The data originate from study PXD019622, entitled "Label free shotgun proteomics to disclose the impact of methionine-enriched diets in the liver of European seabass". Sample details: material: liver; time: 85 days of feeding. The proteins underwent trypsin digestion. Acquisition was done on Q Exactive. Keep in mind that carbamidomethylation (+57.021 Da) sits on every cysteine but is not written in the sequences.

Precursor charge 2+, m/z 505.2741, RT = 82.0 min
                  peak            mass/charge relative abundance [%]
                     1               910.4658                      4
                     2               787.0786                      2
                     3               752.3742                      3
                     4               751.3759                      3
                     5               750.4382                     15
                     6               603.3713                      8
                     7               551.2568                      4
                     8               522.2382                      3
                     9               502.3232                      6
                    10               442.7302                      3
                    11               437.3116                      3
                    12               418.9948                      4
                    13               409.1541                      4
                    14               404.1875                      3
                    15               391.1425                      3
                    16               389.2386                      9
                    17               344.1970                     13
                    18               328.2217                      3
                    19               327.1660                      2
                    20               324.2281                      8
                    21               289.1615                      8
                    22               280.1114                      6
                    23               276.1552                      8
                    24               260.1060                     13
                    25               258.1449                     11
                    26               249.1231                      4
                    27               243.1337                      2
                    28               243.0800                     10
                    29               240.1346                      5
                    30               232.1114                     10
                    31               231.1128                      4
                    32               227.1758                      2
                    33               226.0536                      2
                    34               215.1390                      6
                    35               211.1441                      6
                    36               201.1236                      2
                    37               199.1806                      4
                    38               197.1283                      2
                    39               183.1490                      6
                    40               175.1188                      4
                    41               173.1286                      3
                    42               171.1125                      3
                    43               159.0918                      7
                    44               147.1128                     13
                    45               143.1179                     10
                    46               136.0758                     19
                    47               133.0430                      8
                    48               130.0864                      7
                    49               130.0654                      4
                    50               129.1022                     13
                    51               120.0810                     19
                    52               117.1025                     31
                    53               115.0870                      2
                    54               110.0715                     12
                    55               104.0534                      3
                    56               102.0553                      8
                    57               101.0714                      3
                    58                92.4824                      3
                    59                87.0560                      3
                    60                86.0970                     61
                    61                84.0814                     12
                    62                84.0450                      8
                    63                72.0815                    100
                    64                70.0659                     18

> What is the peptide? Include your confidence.
VCFTLLEK
Match probability: 0.99

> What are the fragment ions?
| m/z | ion |
|---|---|
| 72.0815 | imm. V |
| 84.0450 | imm. E-H2O |
| 84.0814 | imm. K-NH3 |
| 86.0970 | imm. L/I |
| 102.0553 | imm. E |
| 120.0810 | imm. F |
| 129.1022 | y1-H2O |
| 130.0864 | y1-NH3 |
| 133.0430 | imm. C(cam) |
| 147.1128 | y1 |
| 197.1283 | internal TL-H2O |
| 199.1806 | internal LL-CO |
| 215.1390 | internal TL |
| 227.1758 | internal LL |
| 231.1128 | internal FT-H2O |
| 232.1114 | a2 |
| 243.1337 | internal LE |
| 249.1231 | internal FT |
| 258.1449 | y2-H2O |
| 260.1060 | b2 |
| 276.1552 | y2 |
| 328.2217 | internal TLL |
| 389.2386 | y3 |
| 391.1425 | internal CFT-H2O |
| 409.1541 | internal CFT |
| 502.3232 | y4 |
| 522.2382 | internal CFTL |
| 603.3713 | y5 |
| 750.4382 | y6 |
| 910.4658 | y7 |

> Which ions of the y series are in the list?
y1, y2, y3, y4, y5, y6 and y7.

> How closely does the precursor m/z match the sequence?
A theoretical m/z of 505.2730 puts the error at +2.2 ppm.

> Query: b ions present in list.
b2.

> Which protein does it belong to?
YKT6 v-SNARE homolog (ykt6, A0A8P4KM99), residues 89 to 96.